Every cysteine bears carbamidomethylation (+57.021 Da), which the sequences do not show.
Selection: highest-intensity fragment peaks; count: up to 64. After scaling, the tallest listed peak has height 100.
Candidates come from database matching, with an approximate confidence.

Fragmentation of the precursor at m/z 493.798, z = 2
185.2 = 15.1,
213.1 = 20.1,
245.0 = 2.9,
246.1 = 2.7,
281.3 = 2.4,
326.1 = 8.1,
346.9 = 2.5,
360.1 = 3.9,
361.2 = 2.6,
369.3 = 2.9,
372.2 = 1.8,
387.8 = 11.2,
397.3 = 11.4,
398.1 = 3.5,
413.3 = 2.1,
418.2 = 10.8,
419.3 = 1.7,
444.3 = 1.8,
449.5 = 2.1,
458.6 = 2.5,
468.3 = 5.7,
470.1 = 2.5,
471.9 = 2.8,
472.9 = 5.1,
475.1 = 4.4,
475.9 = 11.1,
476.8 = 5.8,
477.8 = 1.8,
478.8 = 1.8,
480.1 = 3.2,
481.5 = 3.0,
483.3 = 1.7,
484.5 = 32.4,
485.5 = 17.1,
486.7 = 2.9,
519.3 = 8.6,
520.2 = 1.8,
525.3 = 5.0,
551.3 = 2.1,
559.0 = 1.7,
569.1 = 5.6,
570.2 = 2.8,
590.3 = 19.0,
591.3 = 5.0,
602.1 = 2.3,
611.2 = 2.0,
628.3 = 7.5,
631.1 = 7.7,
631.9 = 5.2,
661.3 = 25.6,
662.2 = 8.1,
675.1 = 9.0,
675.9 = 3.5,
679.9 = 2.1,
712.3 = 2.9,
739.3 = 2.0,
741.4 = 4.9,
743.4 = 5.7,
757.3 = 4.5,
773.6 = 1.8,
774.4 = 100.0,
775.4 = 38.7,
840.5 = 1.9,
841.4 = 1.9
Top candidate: VIIAATGDVK 0.99
Calculated mass: 985.5808 Da
Cleavages seen: 8 of 9
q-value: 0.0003
From protein: NmrA-like domain-containing protein (KP509_02G102700, A0A8T2V979)
Residues: 176-185
Taxon: Ceratopteris richardii
Neutral mass: 985.581 Da
Annotated peaks: 185.2 a2, 213.1 b2, 246.1 y2, 326.1 b3, 361.2 y3, 369.3 a4, 387.8 y8^2, 397.3 b4, 398.1 b4 isotope, 418.2 y4, 419.3 y4 isotope, 468.3 b5, 484.5 precursor-H2O^2, 519.3 y5, 520.2 y5 isotope, 551.3 b6-H2O, 590.3 y6, 591.3 y6 isotope, 661.3 y7, 662.2 y7 isotope, 741.4 b8, 774.4 y8, 775.4 y8 isotope, 840.5 b9

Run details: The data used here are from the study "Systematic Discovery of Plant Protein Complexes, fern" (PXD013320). The analysed material came from Ceratopteris richardii. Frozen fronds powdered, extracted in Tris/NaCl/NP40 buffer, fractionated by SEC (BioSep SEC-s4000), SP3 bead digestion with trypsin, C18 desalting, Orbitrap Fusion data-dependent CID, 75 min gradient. Sample details: run type: fraction series; material: frond extract; extract: native extract, size exclusion chromatography. Digestion of the proteins employed trypsin. Mass spectrometer: Orbitrap Fusion. Low-resolution MS/MS; allow 0.5 m/z on fragment masses.